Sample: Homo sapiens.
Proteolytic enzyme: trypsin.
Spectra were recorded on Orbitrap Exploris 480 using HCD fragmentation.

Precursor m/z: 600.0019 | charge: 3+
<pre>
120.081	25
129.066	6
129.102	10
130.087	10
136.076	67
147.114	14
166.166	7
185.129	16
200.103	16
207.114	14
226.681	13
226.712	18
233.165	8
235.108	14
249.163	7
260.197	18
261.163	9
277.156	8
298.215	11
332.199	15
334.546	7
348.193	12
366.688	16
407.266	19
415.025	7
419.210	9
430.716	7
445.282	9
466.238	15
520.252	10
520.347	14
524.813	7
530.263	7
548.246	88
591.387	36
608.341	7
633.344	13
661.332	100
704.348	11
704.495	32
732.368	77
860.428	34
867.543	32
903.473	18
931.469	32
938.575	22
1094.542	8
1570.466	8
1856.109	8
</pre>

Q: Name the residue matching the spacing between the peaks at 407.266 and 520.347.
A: A difference of 113.081 is observed; it matches leucine or isoleucine (L/I), residue mass 113.084.

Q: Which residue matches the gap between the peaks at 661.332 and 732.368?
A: The spacing of 71.036 matches alanine (A), whose residue mass is 71.037.

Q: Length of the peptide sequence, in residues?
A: Length: 15 residues.

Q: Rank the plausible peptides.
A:
- RDFELAQAYLALFLK - 99%

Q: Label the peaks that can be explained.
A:
immonium F: 120.081
y1-H2O: 129.102
y1-NH3: 130.087
immonium Y: 136.076
y1: 147.114
internal-LA: 185.129
internal-AQ: 200.103
internal-AY-CO: 207.114
internal-LF-CO: 233.165
internal-AY: 235.108
y2: 260.197
internal-LF: 261.163
internal-YL: 277.156
internal-LAL: 298.215
internal-ALF: 332.199
internal-AYL: 348.193
b6++: 366.688
y3: 407.266
b3: 419.210
b7++: 430.716
internal-LALF: 445.282
b8++: 466.238
a4: 520.252
y4: 520.347
b4: 548.246
y5: 591.387
b5: 661.332
b6: 732.368
b7: 860.428
y7: 867.543
a8: 903.473
b8: 931.469
y8: 938.575
b9: 1094.542